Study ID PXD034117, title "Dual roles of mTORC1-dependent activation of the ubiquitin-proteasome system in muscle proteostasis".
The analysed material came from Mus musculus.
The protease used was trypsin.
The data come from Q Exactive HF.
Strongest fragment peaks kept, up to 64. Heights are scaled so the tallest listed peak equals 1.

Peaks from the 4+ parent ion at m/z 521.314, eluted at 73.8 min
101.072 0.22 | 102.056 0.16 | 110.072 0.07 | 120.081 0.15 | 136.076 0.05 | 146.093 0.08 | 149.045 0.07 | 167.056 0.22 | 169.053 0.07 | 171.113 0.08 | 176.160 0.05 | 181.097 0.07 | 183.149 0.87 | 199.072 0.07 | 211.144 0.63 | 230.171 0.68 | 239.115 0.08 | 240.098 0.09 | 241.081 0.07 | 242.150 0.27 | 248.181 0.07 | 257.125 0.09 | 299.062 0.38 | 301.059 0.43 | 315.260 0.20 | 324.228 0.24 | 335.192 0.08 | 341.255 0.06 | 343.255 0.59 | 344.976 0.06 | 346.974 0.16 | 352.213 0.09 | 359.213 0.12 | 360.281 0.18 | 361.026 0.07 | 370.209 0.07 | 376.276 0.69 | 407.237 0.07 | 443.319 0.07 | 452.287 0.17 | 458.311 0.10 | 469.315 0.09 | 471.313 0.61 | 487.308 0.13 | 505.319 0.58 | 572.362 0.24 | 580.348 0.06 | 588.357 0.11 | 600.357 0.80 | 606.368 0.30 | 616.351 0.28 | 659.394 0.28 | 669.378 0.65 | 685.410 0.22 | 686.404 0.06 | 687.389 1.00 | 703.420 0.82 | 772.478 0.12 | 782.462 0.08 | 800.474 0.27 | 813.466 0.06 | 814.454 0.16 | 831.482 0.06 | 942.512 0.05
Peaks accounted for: y1 +K(+229.16) = 376.276 | y2 +E = 505.319 | y3 +T = 606.368 | y4 +P = 703.420 | y4^2+ = 352.213 | y5 +Q = 831.482 | b1 +(+229.16)-L = 343.255 | b2 +Q = 471.313 | b3 +E = 600.357 | b4 +S = 687.389 | b5 +L = 800.474 | y2-H2O = 487.308 | y3-H2O = 588.357 | y4-H2O = 685.410 | y5-H2O = 813.466 | y5-NH3 = 814.454 | y5-H2O^2+ = 407.237 | y6-NH3 = 942.512 | b4-H2O = 669.378 | b5-H2O = 782.462 | a1 = 315.260 | a2 = 443.319 | a3 = 572.362 | a4 = 659.394 | a5 = 772.478 | internal LP-CO = 183.149 | internal LP = 211.144 | internal LQ = 242.150 | internal QQ = 257.125 | internal LPI = 324.228 | internal LQQ = 370.209 | internal PILQ = 452.287 | internal PILQQ = 580.348 | imm Q = 101.072 | imm E = 102.056 | tag ion = 230.171
What it could be:
- (+229.16)-LQESLPILQQPTEK(+229.16), 99%
Chemical formula: C88[13C]8H162N20[15N]2O28
Calculated monoisotopic mass: 2081.2138 Da
Explained intensity: 78%
Cleavages seen: 10 of 13
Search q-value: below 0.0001
Precursor neutral mass: 2081.227 Da
Residues the ladder does not order: P6-Q9